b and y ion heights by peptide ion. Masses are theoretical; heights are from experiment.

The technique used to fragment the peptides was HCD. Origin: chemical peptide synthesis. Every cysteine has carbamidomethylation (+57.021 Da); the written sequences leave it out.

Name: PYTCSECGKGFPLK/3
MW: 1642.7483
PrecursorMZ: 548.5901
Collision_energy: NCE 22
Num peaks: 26
147.1128 120 y1
260.1969 14 y2
261.1234 228 b2
345.2209 7 y6 2+
357.2496 42 y3
362.1711 45 b3
373.7316 15 y7 2+
453.7469 69 y8 2+
504.3181 8 y4
518.2682 33 y9 2+
522.2017 19 b4
561.3395 55 y5
561.7842 55 y10 2+
570.7261 9 b10 2+
609.2337 7 b5
641.7996 152 y11 2+
644.2603 65 b11 2+
692.3234 999 y12 2+
738.2763 33 b6
746.4559 18 y7
749.3287 90 b13 2+
773.8550 370 y13 2+
898.3069 8 b7
906.4866 12 y8
1122.5612 10 y10
1287.5133 8 b11

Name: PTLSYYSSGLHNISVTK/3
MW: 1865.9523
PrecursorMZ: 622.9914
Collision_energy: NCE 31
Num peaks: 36
147.1128 331 y1
199.1077 936 b2
248.1605 584 y2
312.1918 160 b3
347.2289 110 y3
399.2238 154 b4
399.7271 311 y7 2+
434.2609 308 y4
456.2691 37 y8 2+
484.7798 86 y9 2+
528.2958 135 y10 2+
547.3450 109 y5
562.2871 59 b5
571.8118 362 y11 2+
603.7931 62 b11 2+
653.3435 616 y12 2+
660.8146 108 b12 2+
661.3879 286 y6
717.3566 67 b13 2+
725.3505 42 b6
734.8752 506 y13 2+
760.8726 79 b14 2+
778.3912 999 y14 2+
798.4468 368 y7
810.4069 17 b15 2+
834.9332 751 y15 2+
885.4570 517 y16 2+
911.5309 65 y8
956.4360 29 b9
968.5524 175 y9
1055.5844 197 y10
1069.5200 16 b10
1142.6165 358 y11
1305.6797 182 y12
1468.7430 32 y13
1555.7751 35 y14

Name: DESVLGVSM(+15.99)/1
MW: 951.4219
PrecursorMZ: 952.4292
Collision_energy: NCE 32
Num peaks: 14
166.0532 209 y1
245.0768 265 b2
253.0853 999 y2
332.1089 347 b3
352.1537 88 y3
409.1751 140 y4
431.1772 125 b4
522.2592 171 y5
544.2613 36 b5
601.2828 116 b6
621.3276 10 y6
700.3512 17 b7
708.3597 3 y7
787.3832 2 b8

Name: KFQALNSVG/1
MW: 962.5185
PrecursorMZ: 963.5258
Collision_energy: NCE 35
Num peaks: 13
175.1077 18 y2
262.1397 20 y3
276.1707 279 b2
376.1827 30 y4
404.2292 618 b3
475.2664 689 b4
489.2667 21 y5
588.3504 999 b5
688.3624 53 y7
702.3933 310 b6
789.4254 256 b7
835.4308 24 y8
888.4938 248 b8

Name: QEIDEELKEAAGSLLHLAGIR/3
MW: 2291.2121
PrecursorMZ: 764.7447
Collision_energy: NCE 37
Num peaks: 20
175.1190 576 y1
258.1085 455 b2
333.7059 456 y6 2+
345.2245 148 y3
390.2480 143 y7 2+
416.2616 600 y4
529.3456 755 y5
654.3751 95 y13 2+
666.4045 999 y6
718.4226 285 y14 2+
774.9647 142 y15 2+
779.4886 553 y7
892.5727 166 y8
961.5208 83 y18 2+
979.6047 143 y9
1036.6262 584 y10
1107.6633 379 y11
1178.7004 419 y12
1307.7430 301 y13
1435.8380 107 y14

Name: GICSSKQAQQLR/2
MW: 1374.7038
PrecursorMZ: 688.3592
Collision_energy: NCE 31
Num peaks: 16
175.1190 186 y1
331.1435 154 b3
416.2616 40 y3
479.7751 54 y8 2+
523.2911 55 y9 2+
544.3202 118 y4
603.3064 999 y10 2+
615.3573 261 y5
743.4158 478 y6
761.3610 40 b7
832.3982 142 b8
871.5108 270 y7
958.5428 340 y8
960.4567 39 b9
1045.5748 421 y9
1205.6056 233 y10

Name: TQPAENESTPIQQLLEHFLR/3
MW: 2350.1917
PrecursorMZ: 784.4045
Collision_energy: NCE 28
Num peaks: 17
175.1190 21 y1
230.1135 312 b2
435.2714 28 y3
572.3303 84 y4
697.4012 166 y11 2+
701.3729 82 y5
747.9250 91 y12 2+
791.4410 72 y13 2+
814.4570 90 y6
912.9838 109 y15 2+
927.5411 64 y7
977.5051 153 y16 2+
1013.0236 95 y17 2+
1055.5996 60 y8
1061.5500 999 y18 2+
1183.6582 65 y9
1393.7950 180 y11

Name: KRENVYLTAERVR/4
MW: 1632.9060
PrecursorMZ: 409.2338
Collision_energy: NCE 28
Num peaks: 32
175.1190 33 y1
207.6266 6 b3 2+
215.6479 27 y3 2+
264.6481 16 b4 2+
274.1874 10 y2
280.1692 3 y4 2+
282.1715 9 y7 3+
285.2033 4 b2
314.1823 40 b5 2+
315.6877 30 y5 2+
336.5259 48 y8 3+
359.2014 5 b9 3+
366.2116 381 y6 2+
369.5487 6 y9 3+
395.7140 33 b6 2+
414.2459 29 b3
422.7536 999 y7 2+
430.2885 11 y3
452.2560 17 b7 2+
454.2492 5 b11 3+
502.6110 100 y12 3+
502.7798 5 b8 2+
504.2853 885 y8 2+
528.2889 39 b4
553.8195 56 y9 2+
602.8196 4 b10 2+
610.8409 13 y10 2+
627.3573 34 b5
630.3682 7 y5
675.3622 7 y11 2+
731.4158 10 y6
790.4206 8 b6

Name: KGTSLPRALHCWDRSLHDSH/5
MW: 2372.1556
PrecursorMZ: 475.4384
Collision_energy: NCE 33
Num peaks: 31
156.0768 999 y1
186.1237 17 b2
243.1088 487 y2
248.1010 55 y4 2+
284.4755 18 y7 3+
348.1590 8 y6 2+
354.5453 40 b10 3+
358.1357 159 y3
370.7243 16 b7 2+
374.2034 18 b4
384.8442 10 y9 3+
406.2429 20 b8 2+
426.2096 71 y7 2+
438.1878 136 y10 3+
462.7849 117 b9 2+
483.7230 98 y8 2+
483.8741 45 y11 3+
495.1946 81 y4
531.3143 70 b10 2+
545.2478 18 y13 3+
576.7627 185 y9 2+
597.2815 14 y14 3+
608.2787 25 y5
626.9967 20 b16 3+
629.6324 262 y15 3+
656.7780 213 y10 2+
667.3271 110 y16 3+
695.3107 20 y6
696.3378 393 y17 3+
725.3075 40 y11 2+
851.4119 16 y7

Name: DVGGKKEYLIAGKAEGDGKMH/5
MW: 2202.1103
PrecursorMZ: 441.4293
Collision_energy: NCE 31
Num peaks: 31
156.0768 944 y1
208.1097 26 y3 2+
215.1026 168 b2
236.6205 497 y4 2+
272.1241 13 b3
287.1172 276 y2
294.1339 21 y5 2+
322.6447 49 y6 2+
324.8238 9 y9 3+
343.8309 20 y10 3+
367.5099 76 y11 3+
387.1660 19 y7 2+
405.2047 71 y12 3+
415.2122 35 y3
439.2243 8 b8 2+
457.2405 75 b5
472.2337 143 y4
486.7320 115 y9 2+
515.2427 378 y10 2+
550.7613 999 y11 2+
582.9663 14 y16 3+
587.2606 43 y5
607.3033 419 y12 2+
644.2820 200 y6
663.6790 24 y19 3+
663.8453 55 y13 2+
745.3770 15 y14 2+
773.3246 120 y7
844.3618 220 y8
1029.4781 30 y10
1100.5153 19 y11

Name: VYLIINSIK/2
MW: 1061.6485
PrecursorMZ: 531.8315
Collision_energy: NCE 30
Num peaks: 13
147.1128 32 y1
260.1969 16 y2
263.1390 524 b2
347.2289 43 y3
376.2231 134 b3
400.7657 17 y7 2+
461.2718 104 y4
482.2973 13 y8 2+
489.3072 13 b4
574.3559 342 y5
687.4399 462 y6
800.5240 999 y7
963.5873 195 y8

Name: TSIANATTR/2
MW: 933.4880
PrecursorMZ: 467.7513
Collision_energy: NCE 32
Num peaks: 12
175.1190 89 y1
189.0870 183 b2
276.1666 33 y2
302.1711 46 b3
373.2082 14 b4
373.7114 8 y7 2+
377.2143 86 y3
448.2514 185 y4
562.2944 479 y5
633.3315 999 y6
746.4155 348 y7
833.4476 76 y8

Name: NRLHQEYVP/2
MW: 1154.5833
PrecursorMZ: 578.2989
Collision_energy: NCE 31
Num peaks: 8
116.0706 222 y1
389.7014 999 b6 2+
471.2330 921 b7 2+
520.7672 187 b8 2+
521.2775 181 y8 2+
778.3954 199 b6
941.4588 175 b7
1040.5272 183 b8